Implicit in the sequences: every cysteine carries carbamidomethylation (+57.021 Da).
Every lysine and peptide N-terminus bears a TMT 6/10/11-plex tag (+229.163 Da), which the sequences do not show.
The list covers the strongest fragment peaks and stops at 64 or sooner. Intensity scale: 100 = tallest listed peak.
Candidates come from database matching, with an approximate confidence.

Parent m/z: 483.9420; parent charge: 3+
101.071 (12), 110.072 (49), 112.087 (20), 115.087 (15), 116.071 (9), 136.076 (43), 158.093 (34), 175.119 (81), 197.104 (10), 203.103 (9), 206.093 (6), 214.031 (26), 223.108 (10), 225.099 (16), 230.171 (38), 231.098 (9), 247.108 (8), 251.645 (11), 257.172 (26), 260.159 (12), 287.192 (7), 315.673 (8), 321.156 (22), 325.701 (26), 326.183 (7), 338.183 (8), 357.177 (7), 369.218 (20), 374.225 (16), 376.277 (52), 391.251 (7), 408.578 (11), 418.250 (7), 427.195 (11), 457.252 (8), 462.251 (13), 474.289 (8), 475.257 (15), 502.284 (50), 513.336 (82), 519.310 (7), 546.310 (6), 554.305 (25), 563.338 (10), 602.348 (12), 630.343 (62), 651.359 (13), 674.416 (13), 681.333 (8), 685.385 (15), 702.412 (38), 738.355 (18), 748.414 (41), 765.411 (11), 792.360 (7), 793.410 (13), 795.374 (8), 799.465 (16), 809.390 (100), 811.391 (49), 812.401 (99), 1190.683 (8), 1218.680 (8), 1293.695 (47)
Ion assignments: y1+ (175.119) | y7+ (748.414) | b4+ (702.412) | tag ion (230.171) | y1-NH3+ (158.093) | y5+ (554.305) | immonium R-NH3 (112.087) | b5+ (799.465) | b4-NH3+ (685.385) | a4+ (674.416) | y6+ (651.359) | immonium Q (101.071) | b9+ (1218.680) | y4+ (457.252) | a9+ (1190.683) | b2+ (418.250) | y6++ (326.183) | b3+ (546.310)
Candidate sequences:
#1 STQRPPPPQGR | 0.99
Modifications: only the fixed ones
Elemental formula: C59[13C]4H105N20[15N]O18
Calculated mass: 1448.8051 Da
Intensity explained: 27%
Source protein: NEDD4-binding protein 2-like 2 (N4BP2L2, Q92802)
Position in protein: 554-564
Taxon: Homo sapiens

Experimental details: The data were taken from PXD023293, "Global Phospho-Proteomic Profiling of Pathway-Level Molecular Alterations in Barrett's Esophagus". Organism: Homo sapiens. Experimental condition: material: esophageal biopsy; multiplexed: Barrett's esophagus, paired adjacent normal and non-Barrett's control biopsies. The proteins underwent trypsin digestion. Analysis was carried out on Q Exactive HF-X. These are deconvoluted peaks, so an ion of higher charge, the precursor included, can appear at its 1+ m/z.